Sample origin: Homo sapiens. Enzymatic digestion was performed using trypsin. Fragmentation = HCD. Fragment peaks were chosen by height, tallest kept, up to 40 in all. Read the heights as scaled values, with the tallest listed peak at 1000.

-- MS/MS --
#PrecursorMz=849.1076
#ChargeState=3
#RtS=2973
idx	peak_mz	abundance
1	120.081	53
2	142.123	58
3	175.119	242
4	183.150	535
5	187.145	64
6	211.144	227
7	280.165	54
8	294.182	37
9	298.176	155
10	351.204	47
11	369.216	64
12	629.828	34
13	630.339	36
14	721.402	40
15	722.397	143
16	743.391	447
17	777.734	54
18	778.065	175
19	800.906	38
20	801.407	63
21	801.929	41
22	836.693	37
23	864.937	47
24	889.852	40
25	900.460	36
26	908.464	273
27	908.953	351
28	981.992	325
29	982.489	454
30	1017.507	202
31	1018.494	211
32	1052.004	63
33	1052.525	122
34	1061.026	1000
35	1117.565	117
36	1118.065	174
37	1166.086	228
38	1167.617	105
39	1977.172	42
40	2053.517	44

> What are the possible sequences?
LTPISAFSQDNIYEVQPPRVDR
Confidence: near certain

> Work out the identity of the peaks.
175.12 y1; 629.83 y10 2+; 743.39 y12 2+; 800.91 y13 2+; 864.94 y14 2+; 908.46 y15 2+; 981.99 y16 2+; 1017.51 y17 2+; 1061.03 y18 2+; 1117.57 y19 2+; 1166.09 y20 2+; 777.73 y20 3+; 721.40 y6-H2O; 722.40 y6-NH3; 1052.00 y18-H2O 2+; 1052.53 y18-NH3 2+; 294.18 b3-H2O; 187.15 a2; 183.15 int(PI-CO); 211.14 int(PI); 280.17 int(PIS-H2O); 298.18 int(PIS); 369.22 int(PISA); 120.08 imm. F; 801.41 y13 2+ M+1; 982.49 y16 2+ M+1; 1118.07 y19 2+ M+1